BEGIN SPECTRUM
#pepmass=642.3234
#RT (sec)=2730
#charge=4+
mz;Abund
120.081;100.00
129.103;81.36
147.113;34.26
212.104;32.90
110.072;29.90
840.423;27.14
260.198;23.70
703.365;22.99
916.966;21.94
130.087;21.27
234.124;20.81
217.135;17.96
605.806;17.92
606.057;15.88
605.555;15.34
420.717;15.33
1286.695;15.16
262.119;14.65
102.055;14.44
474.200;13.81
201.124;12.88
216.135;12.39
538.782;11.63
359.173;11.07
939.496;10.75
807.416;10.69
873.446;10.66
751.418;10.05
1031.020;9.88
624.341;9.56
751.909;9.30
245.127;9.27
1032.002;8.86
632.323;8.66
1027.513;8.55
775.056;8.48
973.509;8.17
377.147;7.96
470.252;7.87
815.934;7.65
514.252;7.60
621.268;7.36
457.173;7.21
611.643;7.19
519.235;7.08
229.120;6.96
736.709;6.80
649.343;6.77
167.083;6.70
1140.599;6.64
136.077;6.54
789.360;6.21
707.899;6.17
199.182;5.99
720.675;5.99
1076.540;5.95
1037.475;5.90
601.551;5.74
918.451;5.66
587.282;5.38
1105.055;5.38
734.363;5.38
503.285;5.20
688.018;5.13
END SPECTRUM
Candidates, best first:
#1 FPNFDLSDESKPLHVHAENELK	0.99
Mods: none; Monoisotopic mass: 2565.2500 Da; Mass error: +5.7 ppm; Explained intensity: 85%; Cleavages seen: 19 of 21; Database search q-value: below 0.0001; Protein: Large ribosomal subunit protein mL46 (MRPL17, P36528); Neutral mass: 2565.264 Da
Matched peaks: {"imm F": 120.081, "y1-H2O": 129.103, "y1": 147.113, "PN internal": 212.104, "imm H": 110.072, "y7": 840.423, "y2": 260.198, "y6": 703.365, "y16²⁺": 916.966, "y1-NH3": 130.087, "NF-CO internal": 234.124, "a2": 217.135, "y21⁴⁺ iso1": 605.806, "y21⁴⁺ iso2": 606.057, "y21⁴⁺": 605.555, "y7²⁺": 420.717, "y11": 1286.695, "NF internal": 262.119, "imm E": 102.055, "PNFD internal": 474.200, "LS internal": 201.124, "SK internal": 216.135, "y9²⁺": 538.782, "b3": 359.173, "y8": 939.496, "y14-NH3²⁺": 807.416, "y15²⁺": 873.446, "y13²⁺": 751.418, "y18²⁺": 1031.020, "b2": 245.127, "y5": 632.323, "y17²⁺": 973.509, "NFD internal": 377.147, "y8²⁺": 470.252, "y14²⁺": 815.934, "b5": 621.268, "y16³⁺": 611.643, "DL internal": 229.120, "y19³⁺": 736.709, "y17³⁺": 649.343, "y12²⁺": 707.899, "y9": 1076.540, "PNFDL internal": 587.282, "b6": 734.363, "y4": 503.285}

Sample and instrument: The material is from Saccharomyces cerevisiae. Experimental condition: material: mitochondria; genotype: wild type; method: Orbitrap Exploris 480, DDA positive mode. Enzymatic digestion was performed using trypsin. Fragmentation by HCD.